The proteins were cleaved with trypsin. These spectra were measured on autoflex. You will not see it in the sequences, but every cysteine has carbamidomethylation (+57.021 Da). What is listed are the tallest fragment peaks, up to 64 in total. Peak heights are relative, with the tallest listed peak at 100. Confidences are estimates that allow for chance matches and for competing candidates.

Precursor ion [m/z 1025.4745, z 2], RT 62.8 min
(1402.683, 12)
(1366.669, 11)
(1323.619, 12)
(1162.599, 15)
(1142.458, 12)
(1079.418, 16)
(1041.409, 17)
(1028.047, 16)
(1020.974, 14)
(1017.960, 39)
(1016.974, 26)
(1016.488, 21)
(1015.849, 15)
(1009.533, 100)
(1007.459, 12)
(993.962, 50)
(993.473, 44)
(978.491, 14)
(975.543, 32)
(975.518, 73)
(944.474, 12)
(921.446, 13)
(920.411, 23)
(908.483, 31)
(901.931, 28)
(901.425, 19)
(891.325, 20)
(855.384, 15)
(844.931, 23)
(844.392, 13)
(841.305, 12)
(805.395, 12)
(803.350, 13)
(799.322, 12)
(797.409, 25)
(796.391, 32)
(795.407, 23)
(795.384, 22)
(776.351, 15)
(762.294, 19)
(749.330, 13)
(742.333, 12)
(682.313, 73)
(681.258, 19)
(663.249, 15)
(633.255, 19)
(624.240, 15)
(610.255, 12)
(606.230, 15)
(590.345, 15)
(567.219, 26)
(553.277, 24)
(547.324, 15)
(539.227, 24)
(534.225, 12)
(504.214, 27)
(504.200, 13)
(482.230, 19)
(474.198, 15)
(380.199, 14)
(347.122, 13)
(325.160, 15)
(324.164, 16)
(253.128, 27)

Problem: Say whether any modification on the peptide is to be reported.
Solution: Reportable modification: yes; oxidation on M1.

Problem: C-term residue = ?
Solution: That is histidine (H).

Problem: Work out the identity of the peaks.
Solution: 1009.533 (y10+), 682.313 (y7+), 993.473 (precursor-CH4SO++), 908.483 (y9+), 901.931 (y19++ M+1), 253.128 (y2+), 1016.974 (precursor-NH3++), 567.219 (b6+), 539.227 (a6+), 553.277 (y6+), 795.407 (y8+), 482.230 (y5+), 901.425 (y19++), 681.258 (b8+), 1041.409 (b11+), 324.164 (y3+), 606.230 (b7-H2O+), 624.240 (b7+), 663.249 (b8-H2O+), 1142.458 (b12+), 841.305 (b9+)

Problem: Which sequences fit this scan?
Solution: M[Oxidation]TGGGFGGCTVTLLEASAAPH (prob. 99%)

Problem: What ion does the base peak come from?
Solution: m/z 1009.533 is y10+: the last 10 residues (TLLEASAAPH), charge 1+.

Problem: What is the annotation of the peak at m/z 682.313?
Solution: m/z 682.313 is identified as y7+, representing the last 7 residues (EASAAPH), charge 1+.

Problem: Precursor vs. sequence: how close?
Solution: We calculate m/z 1025.4721, so the error is +2.4 ppm.